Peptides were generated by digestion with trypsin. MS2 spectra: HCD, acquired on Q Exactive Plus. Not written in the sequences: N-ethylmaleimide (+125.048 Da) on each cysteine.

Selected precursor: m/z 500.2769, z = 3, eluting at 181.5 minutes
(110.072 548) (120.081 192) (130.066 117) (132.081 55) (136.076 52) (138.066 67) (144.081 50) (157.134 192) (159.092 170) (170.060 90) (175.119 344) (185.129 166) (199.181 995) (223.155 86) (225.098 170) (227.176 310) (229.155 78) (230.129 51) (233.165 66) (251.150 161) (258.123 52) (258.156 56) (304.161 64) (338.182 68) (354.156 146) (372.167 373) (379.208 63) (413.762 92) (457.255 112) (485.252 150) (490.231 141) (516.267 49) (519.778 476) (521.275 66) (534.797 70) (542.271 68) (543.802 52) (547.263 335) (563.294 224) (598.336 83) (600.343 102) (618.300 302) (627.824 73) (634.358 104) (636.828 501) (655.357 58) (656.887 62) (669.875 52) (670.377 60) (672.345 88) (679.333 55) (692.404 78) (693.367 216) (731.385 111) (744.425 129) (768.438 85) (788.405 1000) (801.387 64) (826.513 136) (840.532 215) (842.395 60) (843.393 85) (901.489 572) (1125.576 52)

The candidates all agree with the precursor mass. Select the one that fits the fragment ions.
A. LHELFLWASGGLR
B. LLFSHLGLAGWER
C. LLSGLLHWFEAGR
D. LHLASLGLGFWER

It's B: LLFSHLGLAGWER.

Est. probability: 99%
Fragment assignments:
| m/z | ion |
|---|---|
| 788.405 | y(7) |
| 199.181 | a(2) |
| 901.489 | y(8) |
| 110.072 | immonium H |
| 636.828 | y(11)²⁺ |
| 519.778 | y(9)²⁺ |
| 372.167 | internal FSH |
| 175.119 | y(1) |
| 547.263 | y(4) |
| 227.176 | b(2) |
| 618.300 | y(5) |
| 563.294 | y(10)²⁺ |
| 693.367 | y(12)²⁺ |
| 120.081 | immonium F |
| 157.134 | internal LA-CO |
| 159.092 | immonium W |
| 225.098 | internal SH |
| 185.129 | internal LA |
| 251.150 | internal HL |
| 485.252 | internal LFSH |
| 354.156 | internal FSH-H2O |
| 731.385 | y(6) |
| 223.155 | internal HL-CO |
| 768.438 | b(7) |
| 598.336 | b(5) |
| 627.824 | y(11)-H2O²⁺ |
| 338.182 | internal SHL |
| 304.161 | y(2) |
| 1125.576 | y(10) |